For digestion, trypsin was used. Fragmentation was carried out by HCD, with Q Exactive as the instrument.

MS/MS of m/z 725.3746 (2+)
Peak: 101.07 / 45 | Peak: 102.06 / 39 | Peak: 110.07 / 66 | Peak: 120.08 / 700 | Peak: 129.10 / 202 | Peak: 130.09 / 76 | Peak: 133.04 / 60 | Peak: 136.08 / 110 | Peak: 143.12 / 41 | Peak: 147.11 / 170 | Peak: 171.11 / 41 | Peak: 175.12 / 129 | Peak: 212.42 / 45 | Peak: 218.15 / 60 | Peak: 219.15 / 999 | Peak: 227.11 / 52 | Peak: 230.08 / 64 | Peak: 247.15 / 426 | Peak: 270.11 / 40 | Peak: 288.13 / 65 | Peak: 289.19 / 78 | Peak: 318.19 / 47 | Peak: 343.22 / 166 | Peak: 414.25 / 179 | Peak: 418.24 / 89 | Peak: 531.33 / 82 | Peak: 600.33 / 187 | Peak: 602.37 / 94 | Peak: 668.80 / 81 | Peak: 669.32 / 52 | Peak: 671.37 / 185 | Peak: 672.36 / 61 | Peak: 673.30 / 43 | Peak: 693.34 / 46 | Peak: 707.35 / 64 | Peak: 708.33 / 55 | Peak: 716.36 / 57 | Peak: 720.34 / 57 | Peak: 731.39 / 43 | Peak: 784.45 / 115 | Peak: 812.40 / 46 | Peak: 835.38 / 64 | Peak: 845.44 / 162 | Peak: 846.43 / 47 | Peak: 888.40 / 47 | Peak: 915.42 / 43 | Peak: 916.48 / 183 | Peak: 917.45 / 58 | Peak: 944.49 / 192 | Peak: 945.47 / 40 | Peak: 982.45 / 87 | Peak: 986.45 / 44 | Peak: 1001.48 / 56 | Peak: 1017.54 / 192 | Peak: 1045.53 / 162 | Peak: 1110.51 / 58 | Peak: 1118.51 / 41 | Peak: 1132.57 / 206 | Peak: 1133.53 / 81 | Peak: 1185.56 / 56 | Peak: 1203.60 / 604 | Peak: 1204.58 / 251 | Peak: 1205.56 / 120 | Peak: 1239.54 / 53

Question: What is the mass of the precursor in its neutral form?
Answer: 1448.735 Da, i.e. (m/z − 1.00728) × 2.

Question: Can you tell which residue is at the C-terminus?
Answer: Lysine, K.

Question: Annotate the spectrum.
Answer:
mz,ion
147.11,y(1) +K
218.15,y(2) +A
289.19,y(3) +A
418.24,y(4) +E
531.33,y(5) +L
731.39,y(7) +EA
845.44,y(8) +N
916.48,y(9) +A
1017.54,y(10) +T
1132.57,y(11) +D
1203.60,y(12) +A
247.15,b(2) +FV
318.19,b(3) +A
129.10,y(1)-H2O
130.09,y(1)-NH3
219.15,a(2)
716.36,parent-H2O++
143.12,int(VA-CO)
171.11,int(VA)
102.06,immonium E
120.08,immonium F

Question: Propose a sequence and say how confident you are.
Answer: FVADTANEALEAAK, secure

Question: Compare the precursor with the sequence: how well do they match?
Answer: The calculated m/z equals 725.3646; accordingly, the error equals +13.7 ppm.

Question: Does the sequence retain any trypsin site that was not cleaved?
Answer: None present.

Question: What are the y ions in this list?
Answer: y1, y2, y3, y4, y5, y7, y8, y9, y10, y11 and y12.